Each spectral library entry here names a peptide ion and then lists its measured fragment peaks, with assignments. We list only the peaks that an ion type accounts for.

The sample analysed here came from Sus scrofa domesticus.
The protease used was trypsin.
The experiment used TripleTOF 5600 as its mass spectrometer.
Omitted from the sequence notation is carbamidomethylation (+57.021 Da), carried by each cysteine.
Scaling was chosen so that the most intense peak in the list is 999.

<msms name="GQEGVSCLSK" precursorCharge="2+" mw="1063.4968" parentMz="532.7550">
<peak_mz>879.42 750.38 594.29 186.09 861.41 524.25 693.37 507.26 169.06 347.23 315.13 129.10 147.11 158.09 216.13 248.07</peak_mz>
<i>999 617 471 204 196 155 120 97 96 73 73 37 37 37 37 37</i>
<assignment>"y(8)+" "y(7)+" "y(5)+" "b(2)+" "y(8)-H2O+" "p-NH3++" "y(6)+" "y(4)+" "b(2)-NH3+" "y(3)+" "b(3)+" "y(1)-H2O+" "y(1)+" "a(2)+" "y(2)-H2O+" "SC internal"</assignment>
</msms>
Probability correct: 99%

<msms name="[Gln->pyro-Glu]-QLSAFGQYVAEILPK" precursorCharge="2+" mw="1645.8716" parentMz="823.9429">
<peak_mz>1117.62 383.19 932.54 244.17 365.18 878.40 312.16 670.41 769.48 530.26 1264.69 357.25 294.14 1060.61 715.34 502.27 587.28 599.38 977.48 333.15 470.33 355.20 1100.60 120.08 463.22 225.12 226.16 1177.56 1048.50 349.15 197.13 314.17 300.15</peak_mz>
<i>999 533 500 459 415 335 308 298 268 257 241 222 168 162 131 127 124 117 116 105 99 95 91 81 73 58 56 55 54 50 46 46 43</i>
<assignment>"y(10)+" "b(4)+" "y(8)+" "y(2)+" "b(4)-H2O+" "b(8)+" "b(3)+" "y(6)+" "y(7)+" "b(5)+" "y(11)+" "y(3)+" "b(3)-H2O+" "y(9)+" "b(7)+" "a(5)+" "b(6)+" "y(5)+" "b(9)+" "FGQ internal" "y(4)+" "a(4)+" "y(10)-NH3+" "immonium F" "YVAE internal" "b(2)+" "y(2)-H2O+" "b(11)+" "b(10)+" "GQY internal" "a(2)+" "AEI internal" "VAE internal"</assignment>
</msms>
Probability correct: 99%